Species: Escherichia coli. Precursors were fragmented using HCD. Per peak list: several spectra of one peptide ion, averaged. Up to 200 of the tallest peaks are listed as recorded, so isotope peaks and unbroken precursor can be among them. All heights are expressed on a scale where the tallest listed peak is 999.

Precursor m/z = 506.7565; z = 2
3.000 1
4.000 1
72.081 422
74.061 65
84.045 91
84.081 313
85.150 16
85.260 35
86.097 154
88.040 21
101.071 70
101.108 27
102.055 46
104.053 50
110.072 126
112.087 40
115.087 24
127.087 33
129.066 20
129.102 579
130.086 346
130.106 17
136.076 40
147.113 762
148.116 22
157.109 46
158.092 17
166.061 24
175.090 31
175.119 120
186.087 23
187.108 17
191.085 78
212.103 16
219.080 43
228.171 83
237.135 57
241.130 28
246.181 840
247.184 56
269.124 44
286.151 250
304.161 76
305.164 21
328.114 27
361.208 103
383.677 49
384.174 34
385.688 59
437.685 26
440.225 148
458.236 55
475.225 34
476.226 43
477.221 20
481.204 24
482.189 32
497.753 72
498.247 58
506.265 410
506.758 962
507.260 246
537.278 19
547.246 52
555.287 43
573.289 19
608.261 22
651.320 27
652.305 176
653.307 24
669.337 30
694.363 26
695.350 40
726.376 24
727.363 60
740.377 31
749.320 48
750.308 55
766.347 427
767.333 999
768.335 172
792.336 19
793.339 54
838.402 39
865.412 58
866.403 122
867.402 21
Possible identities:
1. REPGPN[+0.9840]DVK, very high, 99%
Intensity explained: 73%
Taxon: Escherichia coli
Stretches of unproven order: R1-E2, P3-G4
Labelled peaks:
| m/z | ion |
|---|---|
| 72.081 | imm V |
| 84.045 | imm E-H2O |
| 84.081 | imm K-NH3 |
| 88.040 | imm D |
| 101.108 | imm K |
| 102.055 | imm E |
| 112.087 | imm R-NH3 |
| 129.102 | y1-H2O+ |
| 130.086 | y1-NH3+ |
| 130.106 | y1-H2O+ isotope |
| 147.113 | y1+ |
| 148.116 | y1+ isotope |
| 212.103 | b4-NH3++ |
| 228.171 | y2-H2O+ |
| 246.181 | y2+ |
| 247.184 | y2+ isotope |
| 269.124 | b2-NH3+ |
| 286.151 | b2+ |
| 328.114 | int PN[+0.9840]D |
| 361.208 | y3+ |
| 384.174 | b7++ |
| 440.225 | b4+ |
| 482.189 | int PGPN[+0.9840]D |
| 497.753 | p-H2O++ |
| 498.247 | p-NH3++ |
| 506.758 | p++ |
| 507.260 | p++ isotope |
| 537.278 | b5+ |
| 573.289 | y5+ |
| 652.305 | b6+ |
| 653.307 | b6+ isotope |
| 727.363 | y7+ |
| 749.320 | b7-H2O+ |
| 750.308 | b7-NH3+ |
| 767.333 | b7+ |
| 768.335 | b7+ isotope |
| 838.402 | y8-H2O+ |
| 866.403 | b8+ |
| 867.402 | b8+ isotope |